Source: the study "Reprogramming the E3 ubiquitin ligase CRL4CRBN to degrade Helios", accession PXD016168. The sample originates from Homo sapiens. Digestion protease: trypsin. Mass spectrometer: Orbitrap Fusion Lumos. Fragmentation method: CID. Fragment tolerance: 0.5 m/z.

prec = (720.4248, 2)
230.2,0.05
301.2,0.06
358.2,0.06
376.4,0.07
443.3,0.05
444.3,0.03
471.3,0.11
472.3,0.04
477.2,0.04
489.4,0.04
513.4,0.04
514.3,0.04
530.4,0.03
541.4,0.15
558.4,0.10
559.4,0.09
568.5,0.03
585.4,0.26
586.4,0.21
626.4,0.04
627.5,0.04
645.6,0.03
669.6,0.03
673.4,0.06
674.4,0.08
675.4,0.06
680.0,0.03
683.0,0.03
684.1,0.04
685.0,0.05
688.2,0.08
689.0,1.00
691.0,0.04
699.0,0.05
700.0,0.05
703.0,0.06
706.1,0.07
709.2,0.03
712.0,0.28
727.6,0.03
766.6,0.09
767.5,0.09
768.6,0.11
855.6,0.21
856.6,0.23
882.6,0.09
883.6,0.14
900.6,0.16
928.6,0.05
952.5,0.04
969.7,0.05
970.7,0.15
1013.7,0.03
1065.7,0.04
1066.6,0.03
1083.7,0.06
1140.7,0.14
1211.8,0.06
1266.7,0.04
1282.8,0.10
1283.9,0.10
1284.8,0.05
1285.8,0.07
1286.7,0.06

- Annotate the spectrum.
  y5	585.4
y8	882.6
y9	969.7
b1	301.2
b3	471.3
b4	558.4
b7	855.6
y5-NH3	568.5
y7-H2O	767.5
a3	443.3
a4	530.4
a5	627.5
b3 13C	472.3

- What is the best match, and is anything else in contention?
  [TMT6plex]-AGLSPAEPLLSR (very strong, 99%)

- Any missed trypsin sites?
  No missed cleavages.

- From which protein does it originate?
  Mediator of RNA polymerase II transcription subunit 26 (MED26, O95402), residues 358 to 369.